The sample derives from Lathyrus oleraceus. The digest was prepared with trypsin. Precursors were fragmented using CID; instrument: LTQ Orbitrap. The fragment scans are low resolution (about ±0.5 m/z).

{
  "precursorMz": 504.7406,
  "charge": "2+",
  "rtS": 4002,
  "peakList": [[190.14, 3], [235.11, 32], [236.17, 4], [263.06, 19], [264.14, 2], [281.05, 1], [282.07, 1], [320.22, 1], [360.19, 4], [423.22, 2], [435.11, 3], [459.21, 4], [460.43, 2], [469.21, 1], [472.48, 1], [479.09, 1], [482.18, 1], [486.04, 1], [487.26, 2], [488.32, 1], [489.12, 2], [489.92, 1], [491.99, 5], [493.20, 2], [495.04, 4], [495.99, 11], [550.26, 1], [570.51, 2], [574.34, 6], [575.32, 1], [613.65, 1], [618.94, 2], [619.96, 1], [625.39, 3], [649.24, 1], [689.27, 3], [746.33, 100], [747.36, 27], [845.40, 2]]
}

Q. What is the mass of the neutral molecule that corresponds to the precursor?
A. A neutral mass of 1007.467 Da follows from (m/z − 1.00728) × 2.

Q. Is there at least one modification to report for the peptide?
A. No, none to report.

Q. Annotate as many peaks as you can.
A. 360.19 [y3], 459.21 [y4], 574.34 [y5], 689.27 [y6], 746.33 [y7], 263.06 [b2], 435.11 [b4], 235.11 [a2], 495.99 [prec-18(2+)], 575.32 [y5+i], 747.36 [y7+i]

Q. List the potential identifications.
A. YVGDDVNAR
Confidence: 0.99

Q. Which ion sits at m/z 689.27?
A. Identity of m/z 689.27: y6 - the last 6 residues (DDVNAR), charge 1+.

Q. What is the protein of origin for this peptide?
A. Annexin (KIW84_044884, A0A9D4XMD3, Pisum sativum), residues 156 to 164; number of other genes with the same peptide: 1.

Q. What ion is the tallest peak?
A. It is y7 at m/z 746.33: the last 7 residues (GDDVNAR), charge 1+.